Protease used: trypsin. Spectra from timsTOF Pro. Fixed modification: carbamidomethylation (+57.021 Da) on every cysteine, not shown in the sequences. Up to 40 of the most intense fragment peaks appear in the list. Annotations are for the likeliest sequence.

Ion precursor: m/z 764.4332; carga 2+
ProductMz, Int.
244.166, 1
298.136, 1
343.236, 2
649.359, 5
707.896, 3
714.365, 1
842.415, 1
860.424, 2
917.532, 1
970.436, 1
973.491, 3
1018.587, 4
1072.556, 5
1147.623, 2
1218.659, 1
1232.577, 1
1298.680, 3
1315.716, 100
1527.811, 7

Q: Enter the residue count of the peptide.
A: 14 residues.

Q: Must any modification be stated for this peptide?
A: No, there is none to report.

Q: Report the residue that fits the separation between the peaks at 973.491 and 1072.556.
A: The observed gap, 99.065, agrees with the residue mass of valine (V), 99.068.

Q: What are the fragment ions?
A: 244.17 -> y2 +PK | 343.24 -> y3 +V | 917.53 -> y8 | 1018.59 -> y9 +T | 1147.62 -> y10 +E | 1218.66 -> y11 +A | 1315.72 -> y12 +P | 707.90 -> y13^2+ +V | 973.49 -> b9 | 1072.56 -> b10 +V | 1298.68 -> y12-17 | 649.36 -> y12-18^2+ | 298.14 -> PAE internal

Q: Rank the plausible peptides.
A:
* IVPAETFNTVIVPK [99%]